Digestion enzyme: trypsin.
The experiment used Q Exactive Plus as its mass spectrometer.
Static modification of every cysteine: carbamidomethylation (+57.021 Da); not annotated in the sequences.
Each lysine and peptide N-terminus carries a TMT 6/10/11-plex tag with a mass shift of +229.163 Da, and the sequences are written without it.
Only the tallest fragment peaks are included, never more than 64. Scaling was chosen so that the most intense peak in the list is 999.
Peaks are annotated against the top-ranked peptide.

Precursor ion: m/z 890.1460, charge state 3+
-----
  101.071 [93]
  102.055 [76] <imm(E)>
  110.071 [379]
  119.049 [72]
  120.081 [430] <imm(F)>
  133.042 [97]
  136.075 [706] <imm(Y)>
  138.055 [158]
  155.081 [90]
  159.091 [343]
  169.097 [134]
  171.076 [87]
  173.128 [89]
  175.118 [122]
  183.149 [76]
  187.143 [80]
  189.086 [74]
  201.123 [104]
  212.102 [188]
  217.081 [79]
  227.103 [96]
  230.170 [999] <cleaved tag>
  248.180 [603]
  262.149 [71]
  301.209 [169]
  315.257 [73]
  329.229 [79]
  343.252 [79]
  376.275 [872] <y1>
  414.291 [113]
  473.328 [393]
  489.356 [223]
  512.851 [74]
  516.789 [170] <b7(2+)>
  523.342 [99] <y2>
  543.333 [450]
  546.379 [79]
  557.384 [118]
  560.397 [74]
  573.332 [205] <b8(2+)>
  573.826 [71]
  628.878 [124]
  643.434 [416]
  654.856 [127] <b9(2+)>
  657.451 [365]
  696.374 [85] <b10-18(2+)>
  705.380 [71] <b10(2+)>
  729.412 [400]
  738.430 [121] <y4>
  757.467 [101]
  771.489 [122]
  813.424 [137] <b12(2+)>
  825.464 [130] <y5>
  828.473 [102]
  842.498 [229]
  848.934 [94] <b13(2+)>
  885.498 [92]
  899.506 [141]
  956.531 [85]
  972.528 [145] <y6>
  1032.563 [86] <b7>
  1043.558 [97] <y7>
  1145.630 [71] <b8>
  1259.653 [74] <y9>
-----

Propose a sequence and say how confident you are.
FREDALALYTSEAFSTNFK
Chance of being right: 90%